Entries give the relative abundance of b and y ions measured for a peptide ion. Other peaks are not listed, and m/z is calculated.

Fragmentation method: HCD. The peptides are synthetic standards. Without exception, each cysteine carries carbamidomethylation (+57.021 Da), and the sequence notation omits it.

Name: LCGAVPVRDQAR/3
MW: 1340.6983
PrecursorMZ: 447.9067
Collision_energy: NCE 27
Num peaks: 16
175.119 2 y1
246.156 1 y2
274.122 6 b2
323.175 1 y5(2+)
331.143 1 b3
374.215 4 y3
402.181 1 b4
421.236 8 y7(2+)
470.770 3 y8(2+)
489.242 1 y4
501.249 1 b5
506.288 6 y9(2+)
534.799 100 y10(2+)
584.301 1 b11(2+)
614.814 62 y11(2+)
841.464 1 y7

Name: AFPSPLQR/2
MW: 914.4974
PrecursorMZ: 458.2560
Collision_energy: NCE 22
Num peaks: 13
175.119 1 y1
219.113 8 b2
257.161 2 y4(2+)
300.677 1 y5(2+)
303.178 1 y2
316.166 1 b3
349.203 100 y6(2+)
403.198 1 b4
416.262 1 y3
422.737 2 y7(2+)
513.314 8 y4
600.346 3 y5
697.399 29 y6

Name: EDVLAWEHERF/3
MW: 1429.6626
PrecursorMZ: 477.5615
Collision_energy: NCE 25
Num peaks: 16
166.086 88 y1
245.077 5 b2
294.648 4 y4(2+)
359.169 3 y5(2+)
451.230 5 y3
452.209 40 y6(2+)
487.728 100 y7(2+)
544.270 72 y8(2+)
588.289 16 y4
593.804 16 y9(2+)
633.299 5 b10(2+)
651.317 7 y10(2+)
714.346 4 b6
717.331 14 y5
903.411 5 y6
974.448 6 y7

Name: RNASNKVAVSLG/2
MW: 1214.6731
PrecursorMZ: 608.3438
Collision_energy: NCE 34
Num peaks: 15
189.123 36 y2
276.155 24 y3
336.183 14 b6(2+)
342.188 9 b3
385.717 59 b7(2+)
421.236 100 b8(2+)
429.220 22 b4
470.770 36 b9(2+)
514.286 19 b10(2+)
543.263 48 b5
570.828 21 b11(2+)
671.358 65 b6
770.427 50 b7
841.464 45 b8
940.532 31 b9

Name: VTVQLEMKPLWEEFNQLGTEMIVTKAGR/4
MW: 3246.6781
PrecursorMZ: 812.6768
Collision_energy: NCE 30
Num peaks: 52
175.119 11 y1
201.123 74 b2
216.140 2 y4(2+)
232.140 12 y2
300.192 2 b3
303.178 27 y3
316.198 4 y6(2+)
372.740 10 y7(2+)
428.250 32 b4
431.272 20 y4
438.260 11 y8(2+)
502.781 10 y9(2+)
532.320 55 y5
541.334 10 b5
553.305 16 y10(2+)
581.816 48 y11(2+)
631.389 72 y6
638.358 39 y12(2+)
663.368 2 b11(2+)
670.377 6 b6
702.387 16 y13(2+)
727.889 3 b12(2+)
744.473 44 y7
759.409 24 y14(2+)
773.732 8 y20(3+)
792.411 9 b13(2+)
801.417 6 b7
816.430 10 y21(3+)
832.943 20 y15(2+)
865.945 4 b14(2+)
875.513 39 y8
897.464 23 y16(2+)
903.124 7 y23(3+)
922.966 3 b15(2+)
940.819 12 y24(3+)
961.986 14 y17(2+)
983.505 11 y25(3+)
1004.556 25 y9
1016.528 6 y26(3+)
1055.025 9 y18(2+)
1105.603 21 y10
1111.567 4 y19(2+)
1160.094 44 y20(2+)
1162.625 100 y11
1224.141 4 y21(2+)
1275.709 26 y12
1289.661 3 y22(2+)
1325.729 2 b11
1354.183 3 y23(2+)
1403.767 6 y13
1517.810 5 y14
1793.921 2 y16

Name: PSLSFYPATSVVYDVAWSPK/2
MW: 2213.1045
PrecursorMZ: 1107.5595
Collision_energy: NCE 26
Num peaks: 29
185.092 4 b2
244.166 6 y2
298.176 6 b3
331.198 7 y3
385.208 8 b4
517.277 3 y4
532.277 12 b5
588.314 4 y5
687.382 5 y6
695.340 32 b6
760.393 4 y14(2+)
792.393 1 b7
802.409 3 y7
841.925 7 y15(2+)
863.430 1 b8
964.477 2 b9
965.473 5 y8
1015.517 1 y18(2+)
1064.541 7 y9
1163.609 3 y10
1249.646 2 b12
1250.642 9 y11
1351.689 7 y12
1422.726 6 y13
1519.779 100 y14
1527.737 1 b14
1682.842 21 y15
1829.911 5 y16
1916.943 4 y17

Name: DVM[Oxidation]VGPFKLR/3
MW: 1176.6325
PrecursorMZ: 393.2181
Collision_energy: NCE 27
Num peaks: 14
175.119 22 y1
215.103 16 b2
288.203 17 y2
330.713 24 y5(2+)
359.224 55 y6(2+)
362.138 9 b3
408.758 34 y7(2+)
416.298 12 y3
482.276 100 y8(2+)
531.810 2 y9(2+)
563.366 10 y4
660.419 21 y5
717.441 65 y6
816.509 8 y7

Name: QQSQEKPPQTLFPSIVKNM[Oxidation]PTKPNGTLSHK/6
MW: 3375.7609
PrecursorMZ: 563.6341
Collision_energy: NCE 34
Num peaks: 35
147.113 33 y1
257.124 23 b2
284.172 21 y2
344.156 10 b3
365.180 3 b6(2+)
371.204 16 y3
413.706 4 b7(2+)
427.230 24 y8(2+)
462.233 13 b8(2+)
472.215 6 b4
484.288 9 y4
491.277 8 y9(2+)
523.612 6 y14(3+)
526.262 22 b9(2+)
556.635 12 y15(3+)
576.786 36 b10(2+)
590.328 31 y11(2+)
594.329 21 y16(3+)
623.340 48 y17(3+)
633.328 22 b11(2+)
642.357 10 y6
655.691 100 y18(3+)
684.369 9 b18(3+)
704.714 18 y19(3+)
720.867 23 y13(2+)
729.353 5 b6
756.400 10 y7
784.914 25 y14(2+)
834.448 23 y15(2+)
853.453 72 y8
855.446 10 b15(2+)
890.991 9 y16(2+)
934.507 16 y17(2+)
981.548 7 y9
1179.648 9 y11

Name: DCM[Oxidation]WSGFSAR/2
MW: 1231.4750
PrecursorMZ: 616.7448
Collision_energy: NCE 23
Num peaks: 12
175.119 9 y1
246.156 8 y2
276.065 36 b2
333.188 27 y3
423.100 45 b3
479.216 27 y8(2+)
537.278 64 y5
559.231 26 y9(2+)
609.180 13 b4
624.310 100 y6
810.389 99 y7
957.425 52 y8

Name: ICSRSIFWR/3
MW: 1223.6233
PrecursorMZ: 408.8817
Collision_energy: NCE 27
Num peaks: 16
175.119 2 y1
254.637 1 y3(2+)
259.131 1 b4(2+)
274.122 1 b2
302.647 1 b5(2+)
361.198 2 y2
432.746 1 y6(2+)
476.262 24 y7(2+)
508.267 4 y3
517.255 1 b4
556.277 100 y8(2+)
604.287 1 b5
621.351 1 y4
708.383 2 y5
717.371 1 b6
864.440 1 b7

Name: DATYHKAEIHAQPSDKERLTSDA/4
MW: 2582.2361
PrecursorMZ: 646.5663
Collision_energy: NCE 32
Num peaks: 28
187.071 99 b2
205.082 50 y2
288.119 71 b3
460.246 33 y8(2+)
518.922 52 y14(3+)
556.616 25 y15(3+)
583.783 83 b10(2+)
588.241 29 b5
598.292 27 b16(3+)
609.802 100 y11(2+)
619.302 62 b11(2+)
623.310 35 y17(3+)
662.347 51 y6
683.331 78 b12(2+)
693.340 29 b18(3+)
709.350 34 y13(2+)
711.694 50 y19(3+)
764.717 27 b20(3+)
777.879 50 y14(2+)
791.389 38 y7
793.728 34 b21(3+)
832.070 89 b22(3+)
834.421 46 y15(2+)
916.416 76 b8
919.484 32 y8
934.461 40 y17(2+)
998.508 33 y18(2+)
1218.596 66 y11

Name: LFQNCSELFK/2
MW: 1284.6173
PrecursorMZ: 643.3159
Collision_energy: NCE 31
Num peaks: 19
147.113 31 y1
261.160 30 b2
294.181 38 y2
389.218 7 b3
392.189 5 y6(2+)
407.265 24 y3
449.210 2 y7(2+)
503.261 3 b4
513.240 10 y8(2+)
536.308 14 y4
586.774 11 y9(2+)
623.340 25 y5
663.292 3 b5
783.371 36 y6
879.367 6 b7
897.413 100 y7
992.451 1 b8
1025.472 74 y8
1172.541 22 y9